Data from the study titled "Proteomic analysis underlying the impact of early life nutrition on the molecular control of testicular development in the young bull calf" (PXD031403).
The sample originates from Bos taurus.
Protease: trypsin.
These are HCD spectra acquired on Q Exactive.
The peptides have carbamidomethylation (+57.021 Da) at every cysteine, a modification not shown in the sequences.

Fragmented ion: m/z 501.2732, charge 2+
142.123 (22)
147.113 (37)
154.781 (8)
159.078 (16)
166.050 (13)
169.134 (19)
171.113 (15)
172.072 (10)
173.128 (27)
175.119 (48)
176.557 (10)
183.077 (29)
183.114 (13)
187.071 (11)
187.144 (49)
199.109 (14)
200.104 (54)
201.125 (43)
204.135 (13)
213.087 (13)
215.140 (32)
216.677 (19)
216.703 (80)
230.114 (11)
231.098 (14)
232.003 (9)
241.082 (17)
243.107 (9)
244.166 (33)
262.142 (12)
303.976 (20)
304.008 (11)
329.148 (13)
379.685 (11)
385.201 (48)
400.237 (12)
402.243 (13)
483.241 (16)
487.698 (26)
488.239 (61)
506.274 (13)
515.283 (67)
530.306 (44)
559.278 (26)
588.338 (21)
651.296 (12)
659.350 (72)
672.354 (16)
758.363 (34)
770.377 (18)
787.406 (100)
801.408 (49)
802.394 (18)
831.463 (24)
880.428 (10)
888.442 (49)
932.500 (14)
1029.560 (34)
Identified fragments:
y6	787.406
y5	659.350
a2	187.144
y7	888.442
y6-H2O(2+)	385.201
y1	175.119
y4	530.306
b2	215.140
y6-NH3	770.377
y3	402.243
Match: LTQEQNIR - 99%
Modifications: none; Elemental formula: C41H72N14O15; Theoretical neutral mass: 1000.5302 Da; Cleavages seen: 6 of 7; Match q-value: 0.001; Protein: Ewing's tumor-associated antigen 1 homolog (ETAA1, Q08DI1); Position in protein: 624-631; Neutral mass: 1000.532 Da
Further peaks fit a co-eluting peptide: VTEGSPTGSVDTKPK [z=3] - y1 147.113, b2 201.125, y2 244.166, y5 588.338, y8 831.463, y9 932.500, y10 1029.560